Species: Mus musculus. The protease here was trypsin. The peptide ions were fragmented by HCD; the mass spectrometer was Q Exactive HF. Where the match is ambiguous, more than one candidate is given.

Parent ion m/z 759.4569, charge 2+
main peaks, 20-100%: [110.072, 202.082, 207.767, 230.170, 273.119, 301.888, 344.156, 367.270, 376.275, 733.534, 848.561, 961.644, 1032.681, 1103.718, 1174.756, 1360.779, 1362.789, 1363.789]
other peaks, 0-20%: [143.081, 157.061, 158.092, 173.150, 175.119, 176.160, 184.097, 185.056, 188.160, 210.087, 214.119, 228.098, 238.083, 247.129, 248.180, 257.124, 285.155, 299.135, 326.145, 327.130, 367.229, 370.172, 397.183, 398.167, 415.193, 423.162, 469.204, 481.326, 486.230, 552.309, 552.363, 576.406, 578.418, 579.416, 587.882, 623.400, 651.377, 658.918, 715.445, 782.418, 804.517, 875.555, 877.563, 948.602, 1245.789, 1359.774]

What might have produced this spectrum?
SNAAAAALDK[TMT6plex]K[TMT6plex] 99%

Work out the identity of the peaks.
ion	m/z
b3	273.119
b2	202.082
tag ion	230.170
y2	733.534
y6	1103.718
y5	1032.681
y7	1174.756
y3	848.561
b4	344.156
y4	961.644
y1	376.275
b5	415.193
b6	486.230
y8^2	623.400
y8	1245.789
y6^2	552.363
internal AAA	214.119
b2-NH3	185.056
b6-NH3	469.204
y7^2	587.882
y9^2	658.918
b5-NH3	398.167
internal AA	143.081
internal AAAA	285.155
b5-H2O	397.183
b4-NH3	327.130
b4-H2O	326.145
internal NAA	257.124

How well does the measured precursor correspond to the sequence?
With a calculated m/z of 759.4562, the error comes to +0.9 ppm.

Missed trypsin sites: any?
missed=1; after K10.